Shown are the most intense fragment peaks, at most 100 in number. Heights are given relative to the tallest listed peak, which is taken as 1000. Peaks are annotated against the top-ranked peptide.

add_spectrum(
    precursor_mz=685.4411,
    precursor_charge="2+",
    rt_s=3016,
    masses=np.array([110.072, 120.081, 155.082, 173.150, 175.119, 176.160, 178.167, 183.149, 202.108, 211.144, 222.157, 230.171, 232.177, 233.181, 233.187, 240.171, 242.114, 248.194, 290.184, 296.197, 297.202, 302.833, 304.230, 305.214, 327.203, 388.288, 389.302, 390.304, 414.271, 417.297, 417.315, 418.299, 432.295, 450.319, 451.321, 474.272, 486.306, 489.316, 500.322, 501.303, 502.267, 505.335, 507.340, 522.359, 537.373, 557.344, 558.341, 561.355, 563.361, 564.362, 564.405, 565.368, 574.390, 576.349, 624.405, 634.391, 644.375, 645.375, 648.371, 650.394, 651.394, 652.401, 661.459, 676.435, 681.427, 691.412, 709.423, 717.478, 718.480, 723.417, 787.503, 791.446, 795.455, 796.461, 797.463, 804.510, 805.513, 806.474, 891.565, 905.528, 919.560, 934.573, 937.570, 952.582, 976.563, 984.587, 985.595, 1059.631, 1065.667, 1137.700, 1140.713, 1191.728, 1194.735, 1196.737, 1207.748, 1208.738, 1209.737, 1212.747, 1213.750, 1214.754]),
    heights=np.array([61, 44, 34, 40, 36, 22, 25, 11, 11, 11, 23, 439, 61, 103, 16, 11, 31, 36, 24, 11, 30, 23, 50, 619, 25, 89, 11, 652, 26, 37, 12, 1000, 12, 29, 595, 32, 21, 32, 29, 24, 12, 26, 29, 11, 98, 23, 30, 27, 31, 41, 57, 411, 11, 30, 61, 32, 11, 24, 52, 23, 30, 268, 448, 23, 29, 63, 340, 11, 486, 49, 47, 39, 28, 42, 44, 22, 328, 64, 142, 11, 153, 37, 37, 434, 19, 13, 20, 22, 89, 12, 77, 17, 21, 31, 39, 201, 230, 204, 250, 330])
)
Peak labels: 451.321: y1+, 564.405: y2+, 661.459: y3+, 718.480: y4+, 805.513: y5+, 952.582: y6+, 418.299: b1+, 565.368: b2+, 652.401: b3+, 709.423: b4+, 806.474: b5+, 919.560: b6+, 787.503: y5-H2O+, 934.573: y6-H2O+, 634.391: b3-H2O+, 691.412: b4-H2O+, 390.304: a1+, 537.373: a2+, 624.405: a3+, 681.427: a4+, 891.565: a6+, 676.435: precursor-H2O++, 155.082: int. GP, 183.149: int. PL-CO, 211.144: int. PL, 242.114: int. SGP, 120.081: imm. F, 305.214: intact tag
Sequences that fit:
- [TMTpro]-IFSGPLK[TMTpro] (99%)
Precursor error: +3.7 ppm | Bond coverage: 6 of 6 | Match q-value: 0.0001 | Protein: Zinc phosphodiesterase ELAC protein 2 (Elac2, Q80Y81) | Position in protein: 145-151 | Taxon: Mus musculus | Observed mass: 1368.868 Da | Order not shown by the fragments: none

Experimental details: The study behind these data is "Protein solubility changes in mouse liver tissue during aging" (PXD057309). The specimen is from Mus musculus. Conditions of this sample: run type: fraction series; material: liver; fraction: 15. Proteolysis was carried out with trypsin. Fragmentation was carried out by HCD, with Orbitrap Exploris 480 as the instrument.